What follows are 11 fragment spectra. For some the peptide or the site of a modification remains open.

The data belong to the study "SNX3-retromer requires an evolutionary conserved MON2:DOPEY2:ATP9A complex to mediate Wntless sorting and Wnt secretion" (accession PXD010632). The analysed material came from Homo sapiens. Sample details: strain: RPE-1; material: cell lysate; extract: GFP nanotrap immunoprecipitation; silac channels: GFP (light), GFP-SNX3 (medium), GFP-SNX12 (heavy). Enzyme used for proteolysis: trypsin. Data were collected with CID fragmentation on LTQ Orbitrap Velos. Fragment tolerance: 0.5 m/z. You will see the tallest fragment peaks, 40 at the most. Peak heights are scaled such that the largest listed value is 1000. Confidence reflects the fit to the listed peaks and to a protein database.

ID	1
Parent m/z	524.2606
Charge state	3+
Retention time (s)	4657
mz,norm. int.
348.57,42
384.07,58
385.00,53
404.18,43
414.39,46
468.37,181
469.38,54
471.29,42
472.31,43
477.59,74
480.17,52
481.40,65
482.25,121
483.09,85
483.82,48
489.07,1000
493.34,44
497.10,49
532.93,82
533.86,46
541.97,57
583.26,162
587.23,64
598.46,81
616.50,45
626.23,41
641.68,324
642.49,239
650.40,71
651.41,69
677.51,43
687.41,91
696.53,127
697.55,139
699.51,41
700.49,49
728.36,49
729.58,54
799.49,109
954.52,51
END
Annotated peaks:
y(3) +FR[Label:13C(6)15N(4)]K[Label:13C(6)15N(2)] 468.37
y(4) +D 583.26
y(5) +L 696.53
y(7) +EE 954.52
y(8)(2+) +Q 541.97
y(9)(2+) +L 598.46
y(10)(2+) +S 641.68
b(4) 489.07
y(8)-H2O(2+) 532.93
b(6)-H2O 728.36
y(3) 13C 469.38
Shortlist:
1) C[Carbamidomethyl]QSLQEELDFR[Label:13C(6)15N(4)]K[Label:13C(6)15N(2)] (99%)
Mass error: +1.5 ppm
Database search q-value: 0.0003
Protein: Lamin-B2 (LMNB2, Q03252)
Protein positions: 212-223
Taxon: Homo sapiens
Precursor neutral mass: 1569.760 Da

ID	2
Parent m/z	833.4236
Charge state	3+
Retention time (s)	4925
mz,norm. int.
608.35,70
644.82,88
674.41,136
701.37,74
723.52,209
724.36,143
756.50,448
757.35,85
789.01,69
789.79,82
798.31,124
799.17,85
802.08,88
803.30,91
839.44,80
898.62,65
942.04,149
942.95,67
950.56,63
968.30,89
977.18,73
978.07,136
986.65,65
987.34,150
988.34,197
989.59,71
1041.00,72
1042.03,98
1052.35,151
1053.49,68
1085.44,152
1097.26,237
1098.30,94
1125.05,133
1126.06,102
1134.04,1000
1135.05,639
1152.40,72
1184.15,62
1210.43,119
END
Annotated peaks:
y(8) 839.44
y(9) +E 968.30
y(10) +E 1097.26
y(11) +L 1210.43
y(12)(2+) +H 674.41
y(16)(2+) 898.62
y(17)(2+) +S 942.04
y(18)(2+) +A 977.18
y(19)(2+) +E 1042.03
y(20)(2+) +S 1085.44
y(21)(2+) +P 1134.04
y(21)(3+) 756.50
b(10) 1052.35
b(12)(2+) +VH 644.82
b(13)(2+) +L 701.37
y(21)-H2O(2+) 1125.05
b(10) 13C 1053.49
y(10) 13C 1098.30
Shortlist:
1) K[Label:2H(4)]VPSEASFSDVHLEEGESNSLTK[Label:2H(4)] (99%)
Mass error: +2.6 ppm
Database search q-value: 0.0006
Protein: Conserved oligomeric Golgi complex subunit 3 (COG3, Q96JB2)
Protein positions: 508-530
Taxon: Homo sapiens
Precursor neutral mass: 2497.249 Da

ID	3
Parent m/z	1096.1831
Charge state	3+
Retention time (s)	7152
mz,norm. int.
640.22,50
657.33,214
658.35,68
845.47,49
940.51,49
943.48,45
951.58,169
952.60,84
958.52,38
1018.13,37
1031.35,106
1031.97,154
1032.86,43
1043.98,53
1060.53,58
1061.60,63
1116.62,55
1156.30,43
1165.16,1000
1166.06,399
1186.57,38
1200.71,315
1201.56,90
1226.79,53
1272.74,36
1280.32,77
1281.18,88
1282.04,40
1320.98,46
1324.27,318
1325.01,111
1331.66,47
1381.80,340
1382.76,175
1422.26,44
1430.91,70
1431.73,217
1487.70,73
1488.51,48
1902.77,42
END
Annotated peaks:
y(6) 657.33
y(9) +ASK 943.48
y(12) +SWD 1331.66
y(14)(2+) +WD[Carbamidomethyl] 845.47
y(16)(2+) +PD 951.58
y(17)(2+) +C[Carbamidomethyl] 1031.35
y(19)(2+) +GL 1116.62
y(20)(2+) +P 1165.16
y(21)(2+) +A 1200.71
y(23)(2+) +SC[Carbamidomethyl] 1324.27
y(24)(2+) +D 1381.80
y(26)(2+) +LV 1487.70
b(10) 958.52
y(25)-H2O(2+) 1422.26
b(10)-H2O 940.51
y(6) 13C 658.35
Shortlist:
1) ALGALVDSC[Carbamidomethyl]APGLC[Carbamidomethyl]PDWD[Carbamidomethyl]SWDASKPVTNAR (30%)
2) another sequence or form (70%)
Precursor neutral mass: 3285.527 Da

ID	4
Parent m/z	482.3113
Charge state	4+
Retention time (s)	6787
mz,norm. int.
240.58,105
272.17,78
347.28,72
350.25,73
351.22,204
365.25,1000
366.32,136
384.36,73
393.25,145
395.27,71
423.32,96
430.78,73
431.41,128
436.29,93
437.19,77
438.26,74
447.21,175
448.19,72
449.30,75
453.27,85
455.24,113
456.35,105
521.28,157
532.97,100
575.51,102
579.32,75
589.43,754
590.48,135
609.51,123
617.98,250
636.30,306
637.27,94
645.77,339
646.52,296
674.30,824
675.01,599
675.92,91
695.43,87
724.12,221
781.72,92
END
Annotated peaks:
y(3) +PSR[Label:13C(6)] 365.25
y(5) +VD 579.32
y(6) +G 636.30
b(10)(2+) 532.97
b(11)(2+) +L 589.43
b(12)(2+) +L 645.77
b(13)(2+) +G 674.30
b(14)(2+) +V 724.12
b(15)(2+) +D 781.72
y(3)-H2O 347.28
b(4)-H2O 351.22
y(3) 13C 366.32
y(6) 13C 637.27
Shortlist:
1) LALAHK[Label:2H(4)]TLVLLLGVDPSR[Label:13C(6)] (85%)
2) another sequence or form (15%)
Mass error: +4.7 ppm
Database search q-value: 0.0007
Protein: Serine/threonine-protein kinase mTOR (MTOR, P42345)
Protein positions: 1666-1683
Taxon: Homo sapiens
Precursor neutral mass: 1925.216 Da

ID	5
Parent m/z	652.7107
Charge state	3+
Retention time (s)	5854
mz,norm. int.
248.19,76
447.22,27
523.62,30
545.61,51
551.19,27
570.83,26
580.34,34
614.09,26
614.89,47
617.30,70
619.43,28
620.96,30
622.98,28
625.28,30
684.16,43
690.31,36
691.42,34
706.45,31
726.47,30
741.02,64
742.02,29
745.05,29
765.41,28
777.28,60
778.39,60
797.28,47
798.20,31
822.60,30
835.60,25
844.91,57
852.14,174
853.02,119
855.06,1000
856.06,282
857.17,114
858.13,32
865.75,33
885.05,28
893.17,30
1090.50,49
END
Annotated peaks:
y(2) +PK[Label:2H(4)] 248.19
y(6) 726.47
b(11)(2+) 580.34
b(16)(2+) 855.06
Shortlist:
1) ALER[Label:13C(6)]LEGVEGVAHIIDPK[Label:2H(4)] (70%)
2) another sequence or form (30%)
Precursor neutral mass: 1955.110 Da

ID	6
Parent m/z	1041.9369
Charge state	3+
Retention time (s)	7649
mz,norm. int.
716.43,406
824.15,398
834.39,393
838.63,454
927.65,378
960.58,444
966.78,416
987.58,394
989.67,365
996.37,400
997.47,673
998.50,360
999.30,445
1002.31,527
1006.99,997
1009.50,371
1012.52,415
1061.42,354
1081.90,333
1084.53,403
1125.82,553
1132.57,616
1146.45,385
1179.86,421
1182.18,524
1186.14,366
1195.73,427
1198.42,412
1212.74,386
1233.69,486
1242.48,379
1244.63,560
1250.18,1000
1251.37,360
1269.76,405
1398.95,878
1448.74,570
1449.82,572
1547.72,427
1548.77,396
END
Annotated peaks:
y(8) 834.39
y(10) +VQ 1061.42
y(12) +TA 1233.69
y(14) +SQ 1448.74
y(15) +V 1547.72
y(16)(2+) +V 824.15
y(24)(2+) 1250.18
y(27)(2+) +PSI 1398.95
y(28)(3+) +T 966.78
b(16)(2+) 838.63
b(24)(2+) 1244.63
y(19)(2+) or b(19)(2+) 996.37
y(11) or b(11) 1132.57
y(15) 13C 1548.77
Shortlist:
1) LLTPSIHLISGHAHVVSQTAVQVVADVLSK[Label:2H(4)] (90%)
Mass error: +4.3 ppm
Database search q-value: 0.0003
Protein: Serine/threonine-protein kinase mTOR (MTOR, P42345)
Protein positions: 629-658
Taxon: Homo sapiens
Precursor neutral mass: 3122.789 Da

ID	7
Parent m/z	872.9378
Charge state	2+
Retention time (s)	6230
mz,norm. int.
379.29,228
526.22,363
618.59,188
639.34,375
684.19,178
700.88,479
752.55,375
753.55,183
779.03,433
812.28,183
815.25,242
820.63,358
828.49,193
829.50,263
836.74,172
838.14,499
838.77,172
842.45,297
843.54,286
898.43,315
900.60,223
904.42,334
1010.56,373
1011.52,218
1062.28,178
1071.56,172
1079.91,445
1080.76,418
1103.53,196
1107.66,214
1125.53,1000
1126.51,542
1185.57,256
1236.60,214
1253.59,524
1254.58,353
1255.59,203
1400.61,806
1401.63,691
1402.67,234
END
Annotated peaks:
y(3) +SHK[Label:13C(6)15N(2)] 379.29
y(4) +F 526.22
y(5) +L 639.34
y(6) +L 752.55
y(8) +EE 1010.56
y(9) +D 1125.53
y(10) +Q 1253.59
y(11) +F 1400.61
y(11)(2+) 700.88
y(13)(2+) +GV 779.03
y(14)(2+) +T 829.50
y(10)-NH3 1236.60
y(6) 13C 753.55
y(8) 13C 1011.52
y(9) 13C 1126.51
y(10) 13C 1254.58
y(11) 13C 1401.63
Shortlist:
1) STGVFQDEELLFSHK[Label:13C(6)15N(2)] (99%)
Mass error: +2.9 ppm
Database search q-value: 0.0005
Precursor neutral mass: 1743.861 Da

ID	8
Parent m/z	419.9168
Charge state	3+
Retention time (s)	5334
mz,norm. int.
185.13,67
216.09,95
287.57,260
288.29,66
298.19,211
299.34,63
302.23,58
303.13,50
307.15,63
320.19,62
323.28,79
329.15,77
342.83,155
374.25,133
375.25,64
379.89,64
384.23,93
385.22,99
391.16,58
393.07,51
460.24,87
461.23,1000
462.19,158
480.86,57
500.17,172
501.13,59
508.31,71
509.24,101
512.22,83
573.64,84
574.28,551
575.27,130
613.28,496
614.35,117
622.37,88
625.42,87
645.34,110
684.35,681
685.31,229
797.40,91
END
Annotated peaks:
y(1) +R[Label:13C(6)15N(4)] 185.13
y(2) +L 298.19
y(3) +Y 461.23
y(4) +L 574.28
y(4)(2+) 287.57
y(5) +A 645.34
y(5)(2+) 323.28
y(6)(2+) +L 379.89
b(4) 500.17
b(5) +L 613.28
b(5)(2+) 307.15
b(6) +A 684.35
b(6)(2+) 342.83
b(7) +L 797.40
b(8)(2+) +Y 480.86
y(3) 13C 462.19
b(4) 13C 501.13
y(4) 13C 575.27
b(5) 13C 614.35
b(6) 13C 685.31
Shortlist:
1) K[Label:13C(6)15N(2)]AYELALYLR[Label:13C(6)15N(4)] (99%)
Mass error: +3.0 ppm
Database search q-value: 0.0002
Protein: Isoform IIb of Profilin-2 (PFN2, P35080-2)
Protein positions: 127-136
Taxon: Homo sapiens
Precursor neutral mass: 1256.729 Da

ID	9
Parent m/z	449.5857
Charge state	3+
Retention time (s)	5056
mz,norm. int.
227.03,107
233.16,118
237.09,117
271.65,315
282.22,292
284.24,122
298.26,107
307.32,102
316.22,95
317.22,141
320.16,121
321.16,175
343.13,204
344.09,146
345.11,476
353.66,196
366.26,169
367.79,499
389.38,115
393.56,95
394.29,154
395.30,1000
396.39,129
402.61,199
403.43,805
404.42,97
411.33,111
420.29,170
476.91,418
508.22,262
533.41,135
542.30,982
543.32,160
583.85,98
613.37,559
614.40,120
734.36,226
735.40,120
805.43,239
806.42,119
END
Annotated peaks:
y(2) +TR[Label:13C(6)] 282.22
y(3) +I 395.30
y(4) +F 542.30
y(4)(2+) 271.65
y(5) +A 613.37
y(5)(2+) 307.32
y(7)(2+) +PE 420.29
b(4) 508.22
b(6) +PE 734.36
b(6)(2+) 367.79
b(7) +A 805.43
b(7)(2+) 403.43
b(8)(2+) +F 476.91
b(9)(2+) +I 533.41
b(10)(2+) +T 583.85
y(3) 13C 396.39
y(4) 13C 543.32
y(5) 13C 614.40
b(6) 13C 735.40
b(7) 13C 806.42
Shortlist:
1) M[Oxidation]K[Label:2H(4)]IDPEAFITR[Label:13C(6)] (99%)
Mass error: +3.2 ppm
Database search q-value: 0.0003
Protein: Stalled ribosome sensor GCN1 (GCN1, Q92616)
Protein positions: 694-704
Taxon: Homo sapiens
Precursor neutral mass: 1345.735 Da

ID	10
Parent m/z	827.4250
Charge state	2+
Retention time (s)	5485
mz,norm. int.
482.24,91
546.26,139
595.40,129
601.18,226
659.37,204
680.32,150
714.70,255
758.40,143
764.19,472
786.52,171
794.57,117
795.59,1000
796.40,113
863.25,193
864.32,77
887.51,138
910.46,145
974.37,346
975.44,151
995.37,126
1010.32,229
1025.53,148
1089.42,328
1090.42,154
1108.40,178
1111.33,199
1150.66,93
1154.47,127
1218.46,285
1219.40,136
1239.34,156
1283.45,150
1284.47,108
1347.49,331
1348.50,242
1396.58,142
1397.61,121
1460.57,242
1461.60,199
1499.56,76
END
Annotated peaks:
y(4) 546.26
y(5) +L 659.37
y(6) +V 758.40
y(7) +E 887.51
y(8) +S 974.37
y(9) +D 1089.42
y(10) +E 1218.46
y(11) +E 1347.49
y(12) +I 1460.57
b(6) 680.32
b(9) +SEV 995.37
b(10) +L 1108.40
b(11) +M 1239.34
b(13) +M[Oxidation]I 1499.56
y(8) 13C 975.44
y(10) 13C 1219.40
y(11) 13C 1348.50
y(12) 13C 1461.60
Shortlist:
1) GK[Label:13C(6)15N(2)]IEEDSEVLMM[Oxidation]IK[Label:13C(6)15N(2)] (60%)
2) GK[Label:13C(6)15N(2)]IEEDSEVLM[Oxidation]MIK[Label:13C(6)15N(2)] (35%)
Protein: Protein CutA (CUTA, O60888)
Protein positions: 111-124
Taxon: Homo sapiens
Precursor neutral mass: 1652.835 Da

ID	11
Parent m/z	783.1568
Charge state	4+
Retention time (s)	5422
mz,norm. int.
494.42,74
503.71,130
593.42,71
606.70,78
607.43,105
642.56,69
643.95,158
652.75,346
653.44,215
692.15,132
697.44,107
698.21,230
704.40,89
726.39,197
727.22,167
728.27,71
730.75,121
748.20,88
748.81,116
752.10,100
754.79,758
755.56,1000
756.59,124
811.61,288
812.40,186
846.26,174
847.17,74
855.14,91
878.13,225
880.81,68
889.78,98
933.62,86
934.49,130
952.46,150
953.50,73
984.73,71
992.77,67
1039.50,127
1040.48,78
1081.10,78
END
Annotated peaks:
y(4) 494.42
y(5) +V 593.42
y(12)(2+) 642.56
y(14)(2+) +PQ 754.79
y(18)(2+) 933.62
y(26)(3+) 878.13
b(8) 653.44
b(11) +EGI 952.46
b(12) +S 1039.50
b(11)-H2O 934.49
b(18)(2+) or y(7)-H2O 811.61
b(11) 13C 953.50
Shortlist:
1) VASGPSPGEGISPQSAQAPQAPGDNHVVPVLR[Label:13C(6)15N(4)] (90%)
Mass error: +3.3 ppm
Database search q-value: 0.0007
Protein: Major vault protein (MVP, Q14764)
Protein positions: 862-893
Taxon: Homo sapiens
Precursor neutral mass: 3128.598 Da